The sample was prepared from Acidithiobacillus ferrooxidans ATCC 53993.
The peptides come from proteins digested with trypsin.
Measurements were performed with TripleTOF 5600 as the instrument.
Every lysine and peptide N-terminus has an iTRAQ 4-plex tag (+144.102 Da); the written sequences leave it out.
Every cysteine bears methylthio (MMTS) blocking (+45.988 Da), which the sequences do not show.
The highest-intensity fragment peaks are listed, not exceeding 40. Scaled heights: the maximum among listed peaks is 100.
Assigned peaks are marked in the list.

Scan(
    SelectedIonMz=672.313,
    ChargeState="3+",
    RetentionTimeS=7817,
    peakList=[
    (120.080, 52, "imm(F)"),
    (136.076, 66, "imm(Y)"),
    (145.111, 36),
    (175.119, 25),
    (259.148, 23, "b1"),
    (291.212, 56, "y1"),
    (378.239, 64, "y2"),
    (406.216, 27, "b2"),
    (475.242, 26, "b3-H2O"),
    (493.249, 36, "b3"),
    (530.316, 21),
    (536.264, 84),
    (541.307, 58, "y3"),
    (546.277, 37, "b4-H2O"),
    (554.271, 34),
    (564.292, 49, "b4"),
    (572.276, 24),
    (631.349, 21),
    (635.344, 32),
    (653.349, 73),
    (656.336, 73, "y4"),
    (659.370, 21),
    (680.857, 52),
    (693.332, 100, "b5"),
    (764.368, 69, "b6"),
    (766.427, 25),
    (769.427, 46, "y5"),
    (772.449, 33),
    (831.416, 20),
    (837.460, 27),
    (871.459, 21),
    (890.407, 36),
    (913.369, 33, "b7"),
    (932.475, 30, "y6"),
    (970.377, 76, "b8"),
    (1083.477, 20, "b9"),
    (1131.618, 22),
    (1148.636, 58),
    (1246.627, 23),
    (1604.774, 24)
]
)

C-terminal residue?
K = lysine.

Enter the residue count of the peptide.
Length: 15 residues.

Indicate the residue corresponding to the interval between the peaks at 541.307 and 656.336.
The gap comes to 115.029. The residue that fits is aspartate (D), residue mass 115.027.

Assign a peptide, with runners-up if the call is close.
NFSAEACGLYLDYSK
Conf.: 99%

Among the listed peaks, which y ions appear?
y1, y2, y3, y4, y5 and y6.

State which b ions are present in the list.
b1, b2, b3, b4, b5, b6, b7, b8 and b9.

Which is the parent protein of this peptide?
Glucose-6-phosphate isomerase (pgi, B7J9B5), residues 39 to 53.